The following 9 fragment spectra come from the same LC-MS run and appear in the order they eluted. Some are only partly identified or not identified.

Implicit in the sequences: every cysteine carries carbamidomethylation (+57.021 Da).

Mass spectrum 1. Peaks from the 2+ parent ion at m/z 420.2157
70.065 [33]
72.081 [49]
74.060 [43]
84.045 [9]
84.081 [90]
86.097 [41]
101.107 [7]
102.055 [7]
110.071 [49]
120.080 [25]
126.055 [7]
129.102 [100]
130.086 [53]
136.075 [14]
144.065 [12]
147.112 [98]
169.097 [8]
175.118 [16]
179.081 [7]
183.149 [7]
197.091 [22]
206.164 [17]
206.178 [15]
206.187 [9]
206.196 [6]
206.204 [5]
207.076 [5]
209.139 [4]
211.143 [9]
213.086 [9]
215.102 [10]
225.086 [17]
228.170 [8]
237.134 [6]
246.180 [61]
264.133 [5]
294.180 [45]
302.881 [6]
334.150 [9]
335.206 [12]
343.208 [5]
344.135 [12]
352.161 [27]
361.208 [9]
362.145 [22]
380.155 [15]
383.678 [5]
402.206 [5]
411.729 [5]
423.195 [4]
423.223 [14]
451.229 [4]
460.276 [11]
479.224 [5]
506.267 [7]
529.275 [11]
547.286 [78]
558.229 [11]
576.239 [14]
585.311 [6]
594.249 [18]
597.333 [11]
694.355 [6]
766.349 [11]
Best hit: (ac)-EAHVDVK
Chance of being right: 60%
Other contenders: something unlisted, 40%
Interpreted peaks: imm(V) = 72.081, imm(E-H2O) = 84.045, imm(K-NH3) = 84.081, imm(K) = 101.107, imm(E) = 102.055, imm(H) = 110.071, y1-H2O = 129.102, y1-NH3 = 130.086, a1 = 144.065, y1 = 147.112, a2 = 215.102, b2-H2O = 225.086, y2-H2O = 228.170, y2 = 246.180, a3 = 352.161, y3 = 361.208, b3-H2O = 362.145, b3 = 380.155, int AHVD = 423.195, a4 = 451.229, y4 = 460.276, b4 = 479.224, b5-H2O = 576.239, b5 = 594.249, y5 = 597.333

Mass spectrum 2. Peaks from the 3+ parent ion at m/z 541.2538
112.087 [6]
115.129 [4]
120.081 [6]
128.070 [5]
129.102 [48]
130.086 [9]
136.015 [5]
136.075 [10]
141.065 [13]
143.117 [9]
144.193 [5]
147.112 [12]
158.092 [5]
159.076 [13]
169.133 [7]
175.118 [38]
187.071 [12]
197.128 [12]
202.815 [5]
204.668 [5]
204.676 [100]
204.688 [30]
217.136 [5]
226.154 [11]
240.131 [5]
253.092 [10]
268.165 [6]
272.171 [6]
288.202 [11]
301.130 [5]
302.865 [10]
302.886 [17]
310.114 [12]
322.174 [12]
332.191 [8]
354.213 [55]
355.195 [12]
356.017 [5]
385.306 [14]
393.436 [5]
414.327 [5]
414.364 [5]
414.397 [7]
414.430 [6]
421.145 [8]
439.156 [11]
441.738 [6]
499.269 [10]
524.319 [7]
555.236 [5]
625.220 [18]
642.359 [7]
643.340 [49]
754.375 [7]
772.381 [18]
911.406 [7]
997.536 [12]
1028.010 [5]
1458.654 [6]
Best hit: GEEGHDPKEPEQ(deam)LR
Chance of being right: 85%
Other contenders: something unlisted, 15%
Elemental formula: C67H104N20O27
Share of listed intensity explained: 33%
Interpreted peaks: imm(R-NH3) = 112.087, y1-NH3 = 158.092, a2 = 159.076, y1 = 175.118, b2 = 187.071, y2 = 288.202, int GHD = 310.114, y5++ = 322.174, int PKE = 355.195, int EGHD = 439.156, y7-H2O++ = 441.738, y8++ = 499.269, b6 = 625.220, y5 = 643.340, y6-H2O = 754.375, y6 = 772.381, y8 = 997.536

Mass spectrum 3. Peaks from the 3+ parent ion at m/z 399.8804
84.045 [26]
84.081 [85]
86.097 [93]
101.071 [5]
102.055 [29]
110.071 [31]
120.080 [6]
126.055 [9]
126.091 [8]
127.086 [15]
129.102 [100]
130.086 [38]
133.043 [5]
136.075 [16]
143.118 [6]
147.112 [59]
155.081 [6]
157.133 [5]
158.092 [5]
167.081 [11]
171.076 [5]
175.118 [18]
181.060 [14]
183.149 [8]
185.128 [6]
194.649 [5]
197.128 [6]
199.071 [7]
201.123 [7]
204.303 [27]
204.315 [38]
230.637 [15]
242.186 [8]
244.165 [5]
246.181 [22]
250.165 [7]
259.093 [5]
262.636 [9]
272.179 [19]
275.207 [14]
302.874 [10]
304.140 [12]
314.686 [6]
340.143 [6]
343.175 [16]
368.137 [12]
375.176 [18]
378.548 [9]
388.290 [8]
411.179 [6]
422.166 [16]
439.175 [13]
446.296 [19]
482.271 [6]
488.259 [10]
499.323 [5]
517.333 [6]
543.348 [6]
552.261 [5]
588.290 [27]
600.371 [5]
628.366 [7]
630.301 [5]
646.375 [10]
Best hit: (ac)-MGHALEEIKK
Chance of being right: 80%
Other contenders: something unlisted, 20%
Interpreted peaks: imm(E-H2O) = 84.045, imm(K-NH3) = 84.081, imm(L/I) = 86.097, imm(E) = 102.055, imm(H) = 110.071, y1-H2O = 129.102, y1-NH3 = 130.086, y1 = 147.112, y3++ = 194.649, y4-H2O++ = 250.165, y2 = 275.207, y5-H2O++ = 314.686, a3 = 340.143, b3 = 368.137, y3 = 388.290, a4 = 411.179, b4 = 439.175, y4-H2O = 499.323, y4 = 517.333, b5 = 552.261, y5-H2O = 628.366, y5 = 646.375

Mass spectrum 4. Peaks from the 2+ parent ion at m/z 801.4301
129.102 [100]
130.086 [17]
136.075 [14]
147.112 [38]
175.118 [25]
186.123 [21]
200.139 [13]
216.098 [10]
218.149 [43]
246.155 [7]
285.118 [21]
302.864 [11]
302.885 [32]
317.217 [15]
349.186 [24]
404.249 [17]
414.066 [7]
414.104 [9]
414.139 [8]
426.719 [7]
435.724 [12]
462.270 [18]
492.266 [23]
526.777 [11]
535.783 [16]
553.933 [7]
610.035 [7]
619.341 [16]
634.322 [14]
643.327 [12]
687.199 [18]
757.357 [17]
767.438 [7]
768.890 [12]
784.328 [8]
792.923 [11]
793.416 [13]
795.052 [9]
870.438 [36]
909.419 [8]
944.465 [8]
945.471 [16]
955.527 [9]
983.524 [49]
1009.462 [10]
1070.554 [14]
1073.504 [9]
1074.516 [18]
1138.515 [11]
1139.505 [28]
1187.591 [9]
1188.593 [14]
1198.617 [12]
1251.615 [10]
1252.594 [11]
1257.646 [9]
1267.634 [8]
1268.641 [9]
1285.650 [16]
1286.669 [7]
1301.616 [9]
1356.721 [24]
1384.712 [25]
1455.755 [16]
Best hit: (+26)-RGNNTTSLLSQSVAK
Chance of being right: 40%
Other contenders: something unlisted, 60%
Interpreted peaks: y1-H2O = 129.102, y1-NH3 = 130.086, y1 = 147.112, y2-H2O = 200.139, int NT = 216.098, y2 = 218.149, y3 = 317.217, y4 = 404.249, b8-H2O++ = 426.719, b8++ = 435.724, b9++ = 492.266, b10-H2O++ = 526.777, b10++ = 535.783, y6 = 619.341, b12-H2O++ = 634.322, b12++ = 643.327, b7 = 757.357, prec-NH3++ = 792.923, b8 = 870.438, a9 = 955.527, b9 = 983.524, b10 = 1070.554, b11 = 1198.617, a12 = 1257.646, b12-H2O = 1267.634, b12-H2O iso1 = 1268.641, b12 = 1285.650, a13 = 1356.721, b13 = 1384.712, b14 = 1455.755

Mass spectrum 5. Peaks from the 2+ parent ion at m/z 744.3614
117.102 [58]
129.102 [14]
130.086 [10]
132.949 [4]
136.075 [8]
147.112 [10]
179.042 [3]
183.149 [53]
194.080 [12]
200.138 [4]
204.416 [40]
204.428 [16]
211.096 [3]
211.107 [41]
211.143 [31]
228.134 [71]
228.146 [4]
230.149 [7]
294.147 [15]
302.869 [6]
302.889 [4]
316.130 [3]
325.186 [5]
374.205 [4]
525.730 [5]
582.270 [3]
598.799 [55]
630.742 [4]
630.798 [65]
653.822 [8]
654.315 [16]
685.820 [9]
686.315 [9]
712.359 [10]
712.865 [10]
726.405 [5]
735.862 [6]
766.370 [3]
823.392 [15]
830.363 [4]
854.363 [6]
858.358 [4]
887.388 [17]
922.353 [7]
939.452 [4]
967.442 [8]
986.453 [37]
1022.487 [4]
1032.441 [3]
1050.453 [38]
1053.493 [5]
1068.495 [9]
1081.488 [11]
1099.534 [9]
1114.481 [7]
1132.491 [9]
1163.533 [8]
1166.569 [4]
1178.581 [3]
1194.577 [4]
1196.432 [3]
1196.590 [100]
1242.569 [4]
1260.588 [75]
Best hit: VQPIYGGTNEIM(ox)K with a sodium ion in place of a proton (+21.982 Da); the site is not settled
Chance of being right: 90%
Interpreted peaks: y1-H2O = 129.102, y1-NH3 = 130.086, imm(Y) = 136.075, y1 = 147.112, int PI-CO = 183.149, a2 = 200.138, b2-NH3 = 211.107, int PI = 211.143, b2 = 228.134, y2-CH4SO = 230.149, y2 = 294.147, b3 = 325.186, int PIY = 374.205, y9++ = 525.730, y10++ = 582.270, y11-CH4SO++ = 598.799, y11++ = 630.798, y12-H2O++ = 685.820, y12-NH3++ = 686.315, prec-CH4SO++ = 712.359, prec-CH4SO++ iso1 = 712.865, y7-CH4SO = 766.370, y8-CH4SO = 823.392, y7 = 830.363, y8 = 887.388, y9-CH4SO = 986.453, y9-H2O = 1032.441, y9 = 1050.453, a10 = 1053.493, b10 = 1081.488, y10-CH4SO = 1099.534, y10 = 1163.533, b11 = 1194.577, y11-CH4SO = 1196.590, y11-H2O = 1242.569, y11 = 1260.588

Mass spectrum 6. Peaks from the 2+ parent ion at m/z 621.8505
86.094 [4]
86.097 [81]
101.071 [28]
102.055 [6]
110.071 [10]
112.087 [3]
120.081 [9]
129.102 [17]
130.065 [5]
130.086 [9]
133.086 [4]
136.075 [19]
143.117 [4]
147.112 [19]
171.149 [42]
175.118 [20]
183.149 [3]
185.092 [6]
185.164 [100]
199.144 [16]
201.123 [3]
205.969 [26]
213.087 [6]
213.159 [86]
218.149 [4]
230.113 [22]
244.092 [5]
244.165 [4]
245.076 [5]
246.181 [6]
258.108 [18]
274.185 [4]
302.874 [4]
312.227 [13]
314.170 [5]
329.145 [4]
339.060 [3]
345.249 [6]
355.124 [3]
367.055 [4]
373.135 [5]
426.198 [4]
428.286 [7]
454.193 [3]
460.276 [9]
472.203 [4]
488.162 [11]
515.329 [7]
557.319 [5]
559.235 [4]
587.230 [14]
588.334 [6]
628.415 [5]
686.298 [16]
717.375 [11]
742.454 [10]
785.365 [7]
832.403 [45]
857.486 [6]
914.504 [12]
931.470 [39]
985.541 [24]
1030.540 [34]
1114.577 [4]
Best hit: LVVVDEQDVVK
Chance of being right: 75%
Other contenders: something unlisted, 25%
Interpreted peaks: imm(L/I) = 86.097, imm(Q) = 101.071, imm(E) = 102.055, y1-H2O = 129.102, y1-NH3 = 130.086, y1 = 147.112, int VV-CO = 171.149, a2 = 185.164, int VV = 199.144, b2 = 213.159, int EQ-CO = 230.113, int QD = 244.092, int DE = 245.076, y2 = 246.181, int EQ = 258.108, b3 = 312.227, int VVD = 314.170, y3 = 345.249, int DEQ-H2O = 355.124, int DEQ = 373.135, y4 = 460.276, int VDEQ = 472.203, int DEQD = 488.162, y5 = 588.334, y6 = 717.375, y7 = 832.403, y8 = 931.470, y9 = 1030.540

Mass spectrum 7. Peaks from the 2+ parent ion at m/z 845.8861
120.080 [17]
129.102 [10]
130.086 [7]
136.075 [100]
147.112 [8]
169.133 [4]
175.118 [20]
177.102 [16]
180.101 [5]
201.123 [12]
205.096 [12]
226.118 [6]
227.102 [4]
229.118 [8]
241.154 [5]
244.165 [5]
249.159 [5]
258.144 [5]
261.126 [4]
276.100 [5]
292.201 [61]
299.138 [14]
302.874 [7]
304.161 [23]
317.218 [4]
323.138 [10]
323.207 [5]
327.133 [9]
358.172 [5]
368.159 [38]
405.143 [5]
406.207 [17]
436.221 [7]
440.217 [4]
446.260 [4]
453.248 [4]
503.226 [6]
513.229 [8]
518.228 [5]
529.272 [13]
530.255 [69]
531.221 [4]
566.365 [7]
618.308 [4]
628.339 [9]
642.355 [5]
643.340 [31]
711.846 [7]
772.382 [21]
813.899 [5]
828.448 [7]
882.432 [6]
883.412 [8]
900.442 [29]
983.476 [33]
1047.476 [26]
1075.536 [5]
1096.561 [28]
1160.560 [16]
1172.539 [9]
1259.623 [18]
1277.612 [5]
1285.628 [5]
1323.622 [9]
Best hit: GFYYLM(ox)QELPQ(deam)ER
Chance of being right: 90%
Elemental formula: C77H111N17O24S
Share of listed intensity explained: 67%
Interpreted peaks: imm(F) = 120.080, imm(Y) = 136.075, y1 = 175.118, a2 = 177.102, b2 = 205.096, int PQ(deam) = 227.102, int LM(ox) = 261.126, int M(ox)Q = 276.100, int YY-CO = 299.138, y2 = 304.161, int YY = 327.133, b3 = 368.159, int M(ox)QE = 405.143, int YYL = 440.217, a4 = 503.226, y4-NH3 = 513.229, int LM(ox)QE = 518.228, y4 = 530.255, b4 = 531.221, y5 = 643.340, y6 = 772.382, y7-H2O = 882.432, y7-NH3 = 883.412, y7 = 900.442, y8-CH4SO = 983.476, y8 = 1047.476, y9-CH4SO = 1096.561, y9 = 1160.560, y10-CH4SO = 1259.623, y10 = 1323.622

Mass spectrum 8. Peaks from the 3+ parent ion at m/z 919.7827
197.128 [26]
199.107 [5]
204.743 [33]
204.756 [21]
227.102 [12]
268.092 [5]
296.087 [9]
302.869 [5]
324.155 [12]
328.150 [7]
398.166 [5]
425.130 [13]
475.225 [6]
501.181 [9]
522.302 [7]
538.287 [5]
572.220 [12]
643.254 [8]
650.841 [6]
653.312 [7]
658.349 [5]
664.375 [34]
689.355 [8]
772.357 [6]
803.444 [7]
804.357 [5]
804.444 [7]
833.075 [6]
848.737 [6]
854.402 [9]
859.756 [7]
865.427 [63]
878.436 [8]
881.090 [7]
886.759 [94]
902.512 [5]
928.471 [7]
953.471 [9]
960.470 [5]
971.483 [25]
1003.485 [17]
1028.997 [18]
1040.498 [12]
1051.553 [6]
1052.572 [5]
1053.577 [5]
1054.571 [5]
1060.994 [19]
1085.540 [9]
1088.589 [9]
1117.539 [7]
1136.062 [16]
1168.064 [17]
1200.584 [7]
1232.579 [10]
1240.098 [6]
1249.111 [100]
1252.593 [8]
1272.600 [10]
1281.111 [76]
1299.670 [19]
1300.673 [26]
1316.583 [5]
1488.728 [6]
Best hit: not identified

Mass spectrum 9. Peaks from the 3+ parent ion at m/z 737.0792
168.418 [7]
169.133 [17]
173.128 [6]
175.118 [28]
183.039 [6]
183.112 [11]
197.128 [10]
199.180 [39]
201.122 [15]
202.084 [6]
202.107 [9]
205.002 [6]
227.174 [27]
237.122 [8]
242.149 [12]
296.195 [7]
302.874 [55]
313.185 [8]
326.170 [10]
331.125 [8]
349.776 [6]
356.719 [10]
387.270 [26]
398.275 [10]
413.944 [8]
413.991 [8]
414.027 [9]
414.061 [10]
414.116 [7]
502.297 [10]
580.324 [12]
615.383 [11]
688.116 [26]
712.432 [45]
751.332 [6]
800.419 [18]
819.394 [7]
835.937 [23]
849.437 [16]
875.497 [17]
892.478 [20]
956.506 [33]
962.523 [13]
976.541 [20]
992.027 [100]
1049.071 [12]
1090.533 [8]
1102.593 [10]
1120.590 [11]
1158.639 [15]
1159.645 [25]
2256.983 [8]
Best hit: unknown

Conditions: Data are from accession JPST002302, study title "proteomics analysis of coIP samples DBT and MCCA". Taxon: Mus musculus. Proteolysis: trypsin. Fragmentation by HCD; spectra measured on Q Exactive.